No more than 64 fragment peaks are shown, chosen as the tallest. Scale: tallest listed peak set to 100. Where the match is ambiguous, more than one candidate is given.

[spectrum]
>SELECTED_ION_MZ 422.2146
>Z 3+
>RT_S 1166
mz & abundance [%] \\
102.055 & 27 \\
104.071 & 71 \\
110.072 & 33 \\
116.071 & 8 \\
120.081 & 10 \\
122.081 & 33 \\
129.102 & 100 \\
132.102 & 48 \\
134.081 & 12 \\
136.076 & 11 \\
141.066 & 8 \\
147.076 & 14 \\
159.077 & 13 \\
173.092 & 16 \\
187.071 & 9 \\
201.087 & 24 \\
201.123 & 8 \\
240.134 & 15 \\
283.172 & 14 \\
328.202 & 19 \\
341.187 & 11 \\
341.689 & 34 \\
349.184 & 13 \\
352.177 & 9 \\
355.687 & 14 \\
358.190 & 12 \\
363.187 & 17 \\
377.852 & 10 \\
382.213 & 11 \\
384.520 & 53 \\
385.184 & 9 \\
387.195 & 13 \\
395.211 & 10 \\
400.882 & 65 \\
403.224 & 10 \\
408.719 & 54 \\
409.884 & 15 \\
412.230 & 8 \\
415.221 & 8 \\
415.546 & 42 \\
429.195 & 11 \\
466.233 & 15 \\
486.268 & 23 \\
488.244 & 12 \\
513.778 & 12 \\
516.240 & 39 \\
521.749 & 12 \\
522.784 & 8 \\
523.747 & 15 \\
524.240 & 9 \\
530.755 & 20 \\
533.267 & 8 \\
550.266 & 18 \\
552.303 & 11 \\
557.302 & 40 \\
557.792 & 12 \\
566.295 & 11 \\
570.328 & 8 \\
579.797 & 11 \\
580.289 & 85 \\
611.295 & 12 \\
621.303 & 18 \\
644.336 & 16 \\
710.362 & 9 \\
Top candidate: RETEKAM(+15.99)DRL
Reliability: 90%
Competing matches: none
Modifications: oxidation on M7 | Formula: C50H89N17O19S | Theoretical neutral mass: 1263.6241 Da | Bond coverage: 5 of 9 | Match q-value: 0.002 | Source protein: Coordinator of PRMT5 and differentiation stimulator (COPRS, Q9NQ92) | Position in protein: 46-55 | Organism: Homo sapiens | Measured neutral mass: 1263.622 Da
What each peak is: {"y1": 132.102, "y4": 550.266, "y5": 621.303, "b3": 387.195, "b4": 516.240, "b5": 644.336, "b6++": 358.190, "y4-CH4SO": 486.268, "y5-CH4SO": 557.302, "b6-H2O++": 349.184, "a4": 488.244, "precursor-CH4SO+++": 400.882, "immonium E": 102.055}

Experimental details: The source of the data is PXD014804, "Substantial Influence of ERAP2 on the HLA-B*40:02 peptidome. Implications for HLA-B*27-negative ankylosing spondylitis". The sample was prepared from Homo sapiens. Sample conditions: strain: HMy2.C1R transfected with HLA-B*40:02; material: B lymphoblastoid cells; extract: HLA class I-bound peptides (W6/32 immunoaffinity, acid elution). The peptides were not produced by a protease digestion step. Tandem mass spectra were obtained on Q Exactive by means of HCD fragmentation.